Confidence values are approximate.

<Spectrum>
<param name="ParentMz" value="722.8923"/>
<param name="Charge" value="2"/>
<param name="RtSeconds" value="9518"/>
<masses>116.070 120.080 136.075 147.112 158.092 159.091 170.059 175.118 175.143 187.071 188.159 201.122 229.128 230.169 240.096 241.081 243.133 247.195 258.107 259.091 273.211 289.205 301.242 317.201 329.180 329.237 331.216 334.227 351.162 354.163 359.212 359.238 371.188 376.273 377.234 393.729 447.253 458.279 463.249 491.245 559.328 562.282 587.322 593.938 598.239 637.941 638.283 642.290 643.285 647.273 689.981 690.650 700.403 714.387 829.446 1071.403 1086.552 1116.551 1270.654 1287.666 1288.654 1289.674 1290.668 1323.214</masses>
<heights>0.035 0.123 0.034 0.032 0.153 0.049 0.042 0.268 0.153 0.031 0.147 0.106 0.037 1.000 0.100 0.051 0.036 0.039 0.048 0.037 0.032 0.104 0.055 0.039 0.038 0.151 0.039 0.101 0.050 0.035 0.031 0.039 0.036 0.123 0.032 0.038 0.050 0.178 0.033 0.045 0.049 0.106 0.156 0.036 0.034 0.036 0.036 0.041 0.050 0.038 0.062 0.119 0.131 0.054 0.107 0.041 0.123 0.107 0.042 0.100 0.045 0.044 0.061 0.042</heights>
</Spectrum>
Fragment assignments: 175.118 is y1, 359.238 is y3, 1116.551 is y9, 329.237 is b1, 458.279 is b2, 587.322 is b3, 700.403 is b4, 829.446 is b5, 1086.552 is b7, 158.092 is y1-NH3, 229.128 is y2-NH3, 301.242 is a1, 559.328 is a3, 371.188 is internal-LEQ, 230.169 is tag ion
Putative peptide: (tmt)-VEELEQELAR
Match probability: 99%
PTMs: a TMT 6/10/11-plex tag on the N-terminus
Calculated monoisotopic mass: 1443.7772 Da
Mass error: -5.0 ppm
Neutral mass: 1443.770 Da

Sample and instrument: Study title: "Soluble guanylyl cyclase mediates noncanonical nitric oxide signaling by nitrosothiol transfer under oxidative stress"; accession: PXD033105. Species in the dataset: Mus musculus and Rattus norvegicus. Proteins were cut into peptides with trypsin. The mass spectrometer was Q Exactive HF.